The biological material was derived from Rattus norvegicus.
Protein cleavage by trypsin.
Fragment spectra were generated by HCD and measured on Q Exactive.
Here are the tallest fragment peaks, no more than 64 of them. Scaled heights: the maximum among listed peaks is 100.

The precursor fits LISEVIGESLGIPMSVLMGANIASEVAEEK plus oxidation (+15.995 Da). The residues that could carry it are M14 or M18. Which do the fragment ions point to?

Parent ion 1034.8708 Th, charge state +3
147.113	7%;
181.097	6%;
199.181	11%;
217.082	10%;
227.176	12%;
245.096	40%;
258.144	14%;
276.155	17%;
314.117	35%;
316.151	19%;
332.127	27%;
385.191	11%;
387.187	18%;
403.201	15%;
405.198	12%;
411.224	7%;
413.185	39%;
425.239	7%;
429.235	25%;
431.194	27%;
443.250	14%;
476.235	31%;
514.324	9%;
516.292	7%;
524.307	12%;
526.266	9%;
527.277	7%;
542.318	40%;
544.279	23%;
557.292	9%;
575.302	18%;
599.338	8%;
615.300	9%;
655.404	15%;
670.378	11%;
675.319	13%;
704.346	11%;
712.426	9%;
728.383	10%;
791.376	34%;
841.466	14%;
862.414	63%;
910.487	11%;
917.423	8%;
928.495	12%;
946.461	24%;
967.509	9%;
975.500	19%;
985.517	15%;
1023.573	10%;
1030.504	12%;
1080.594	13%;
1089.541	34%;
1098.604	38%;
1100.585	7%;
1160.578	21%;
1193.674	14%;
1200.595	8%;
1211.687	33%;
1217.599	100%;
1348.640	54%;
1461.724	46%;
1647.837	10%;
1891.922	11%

Answer: M14 (LISEVIGESLGIPM(ox)SVLMGANIASEVAEEK). A modification at M14 accounts for y13 at 1348.640, y14 at 1461.724 and y16 at 1647.837, whereas one at M18 does not.

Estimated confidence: confident, 99%
Marked peaks: y1 147.11, y2 276.16, y3 405.20, y4 476.24, y5 575.30, y6 704.35, y7 791.38, y8 862.41, y9 975.50, y10 1089.54, y11 1160.58, y12 1217.60, y13 1348.64, y14 1461.72, y16 1647.84, y18 1891.92, y18++ 946.46, b2 227.18, b4 443.25, b5 542.32, b6 655.40, b7 712.43, b8 841.47, b9 928.50, b11 1098.60, b12 1211.69, y2-H2O 258.14, y3-H2O 387.19, y5-H2O 557.29, b4-H2O 425.24, b5-H2O 524.31, b9-H2O 910.49, b10-H2O 1023.57, b11-H2O 1080.59, b12-H2O 1193.67, a2 199.18, a5 514.32, int(SE) 217.08, int(PM(ox)) 245.10, int(PM(ox)S-H2O) 314.12, int(SEV) 316.15, int(PM(ox)S) 332.13, int(ISEV) 429.24, int(PM(ox)SV) 431.19, int(PM(ox)SVL) 544.28, int(PM(ox)SVLM) 675.32